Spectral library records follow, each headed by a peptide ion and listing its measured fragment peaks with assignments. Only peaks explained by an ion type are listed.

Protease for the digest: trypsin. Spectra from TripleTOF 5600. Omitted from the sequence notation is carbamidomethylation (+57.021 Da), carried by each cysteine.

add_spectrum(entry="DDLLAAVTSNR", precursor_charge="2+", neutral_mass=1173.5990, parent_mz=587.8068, msms=[(158.093,2,"y1-NH3"),(175.122,4,"y1"),(231.062,10,"b2"),(256.167,3,"internal LAA"),(272.135,5,"y2-NH3"),(316.151,8,"a3"),(344.148,40,"b3"),(376.200,8,"y3"),(457.232,15,"b4"),(460.216,7,"y4-NH3"),(477.245,24,"y4"),(510.261,3,"b5-H2O"),(528.265,10,"b5"),(576.311,26,"y5"),(599.307,8,"b6"),(630.318,3,"y6-NH3"),(647.344,47,"y6"),(698.374,3,"b7"),(700.361,2,"y7-H2O"),(701.362,2,"y7-NH3"),(718.384,100,"y7"),(831.464,27,"y8"),(944.556,2,"y9")])
Confidence: firm

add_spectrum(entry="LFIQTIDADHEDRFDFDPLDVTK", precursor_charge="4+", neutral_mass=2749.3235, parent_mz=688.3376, msms=[(110.074,13,"immonium H"),(120.082,27,"immonium F"),(130.087,5,"y1-NH3"),(233.166,100,"a2"),(248.161,22,"y2"),(261.161,75,"b2"),(326.172,39,"internal DPL"),(347.227,10,"y3"),(374.245,8,"b3"),(389.217,7,"internal FIQ"),(462.254,8,"y4"),(672.398,83,"y6"),(750.359,16,"y19^3+"),(960.460,5,"y16^2+"),(1017.952,25,"y17^2+"),(1074.499,6,"y18^2+"),(1125.023,25,"y19^2+"),(1180.545,6,"y20-NH3^2+"),(2359.068,30,"y20-H2O"),(2377.120,19,"y20"),(2472.174,7,"y21-H2O"),(2490.183,43,"y21"),(2637.251,5,"y22")])
Confidence: firm